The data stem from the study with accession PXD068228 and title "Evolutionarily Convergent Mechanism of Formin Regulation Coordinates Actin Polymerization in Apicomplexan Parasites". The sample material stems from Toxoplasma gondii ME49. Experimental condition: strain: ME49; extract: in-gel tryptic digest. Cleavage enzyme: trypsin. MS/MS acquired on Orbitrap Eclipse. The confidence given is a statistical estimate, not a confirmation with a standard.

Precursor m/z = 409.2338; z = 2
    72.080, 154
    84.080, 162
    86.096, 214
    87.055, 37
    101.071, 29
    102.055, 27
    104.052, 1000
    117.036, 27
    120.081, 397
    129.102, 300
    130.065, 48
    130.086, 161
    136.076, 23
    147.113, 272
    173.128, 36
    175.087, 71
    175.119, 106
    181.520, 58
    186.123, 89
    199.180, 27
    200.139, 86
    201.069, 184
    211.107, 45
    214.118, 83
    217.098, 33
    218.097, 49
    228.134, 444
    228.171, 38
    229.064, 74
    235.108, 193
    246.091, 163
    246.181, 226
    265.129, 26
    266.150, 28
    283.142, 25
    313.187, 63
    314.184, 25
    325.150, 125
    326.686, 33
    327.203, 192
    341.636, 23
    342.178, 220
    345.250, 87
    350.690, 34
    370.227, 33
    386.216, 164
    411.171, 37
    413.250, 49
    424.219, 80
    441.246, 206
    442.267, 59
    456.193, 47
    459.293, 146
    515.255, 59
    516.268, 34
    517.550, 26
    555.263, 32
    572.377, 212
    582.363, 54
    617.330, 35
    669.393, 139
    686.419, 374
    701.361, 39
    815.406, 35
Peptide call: MNLNVVK
Match confidence: high
Other contenders: none in contention
PTMs: none
Chemical formula: C35H64N10O10S
Bond coverage: 6 of 6
Taxon: Toxoplasma gondii
Residues the ladder does not order: none
Peak labels:
m/z 72.080: imm(V)
m/z 84.080: imm(K-NH3)
m/z 86.096: imm(L/I)
m/z 87.055: imm(N)
m/z 104.052: imm(M)
m/z 129.102: y1-H2O
m/z 130.086: y1-NH3
m/z 147.113: y1
m/z 186.123: int. NV-CO
m/z 200.139: int. NL-CO
m/z 214.118: int. NV
m/z 218.097: a2
m/z 228.134: int. NL
m/z 228.171: y2-H2O
m/z 229.064: b2-NH3
m/z 246.091: b2
m/z 246.181: y2
m/z 313.187: int. NVV
m/z 327.203: int. LNV
m/z 342.178: int. NLN
m/z 345.250: y3
m/z 441.246: int. NLNV
m/z 442.267: y4-NH3
m/z 456.193: b4-NH3
m/z 459.293: y4
m/z 555.263: b5-NH3
m/z 572.377: y5
m/z 669.393: y6-NH3
m/z 686.419: y6